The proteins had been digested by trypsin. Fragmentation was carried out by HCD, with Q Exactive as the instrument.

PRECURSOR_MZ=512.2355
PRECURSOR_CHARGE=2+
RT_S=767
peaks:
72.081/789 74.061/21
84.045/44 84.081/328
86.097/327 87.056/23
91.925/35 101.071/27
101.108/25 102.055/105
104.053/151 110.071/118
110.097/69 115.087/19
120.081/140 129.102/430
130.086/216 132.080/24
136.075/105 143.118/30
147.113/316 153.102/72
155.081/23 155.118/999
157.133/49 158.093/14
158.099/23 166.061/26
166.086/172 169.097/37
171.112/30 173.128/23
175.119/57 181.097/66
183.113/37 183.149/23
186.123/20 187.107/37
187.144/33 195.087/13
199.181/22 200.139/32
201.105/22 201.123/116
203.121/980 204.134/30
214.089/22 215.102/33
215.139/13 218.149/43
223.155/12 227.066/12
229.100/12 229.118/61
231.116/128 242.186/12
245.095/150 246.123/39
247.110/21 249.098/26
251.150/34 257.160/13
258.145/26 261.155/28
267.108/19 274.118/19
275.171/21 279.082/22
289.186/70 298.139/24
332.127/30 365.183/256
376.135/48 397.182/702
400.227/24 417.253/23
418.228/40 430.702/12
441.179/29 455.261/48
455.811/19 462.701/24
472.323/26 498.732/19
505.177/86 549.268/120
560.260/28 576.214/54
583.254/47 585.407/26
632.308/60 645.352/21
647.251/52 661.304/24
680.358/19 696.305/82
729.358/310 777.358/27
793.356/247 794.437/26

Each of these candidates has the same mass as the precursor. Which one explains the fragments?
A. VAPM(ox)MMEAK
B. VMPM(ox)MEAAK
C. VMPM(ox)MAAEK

Answer: B
Matched fragment ions of the b and y series: 4 for A, 10 for B and 8 for C.

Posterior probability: 98%
Peak annotations: 72.081: imm. V, 84.045: imm. E-H2O, 84.081: imm. K-NH3, 101.108: imm. K, 102.055: imm. E, 104.053: imm. M, 129.102: y1-H2O, 130.086: y1-NH3, 147.113: y1, 200.139: y2-H2O, 201.105: y4-NH3(2+), 201.123: y2-NH3, 203.121: a2, 218.149: y2, 229.100: internal MP, 231.116: b2, 245.095: internal PM(ox), 279.082: internal M(ox)M, 289.186: y3, 332.127: internal MEA, 365.183: y7-CH4SO(2+), 376.135: internal MPM(ox), 397.182: y7(2+), 418.228: y4, 430.702: y8-CH4SO(2+), 462.701: y8(2+), 505.177: internal PM(ox)ME, 549.268: y5, 576.214: internal PM(ox)MEA, 632.308: y6-CH4SO, 647.251: internal PM(ox)MEAA, 696.305: y6, 729.358: y7-CH4SO, 793.356: y7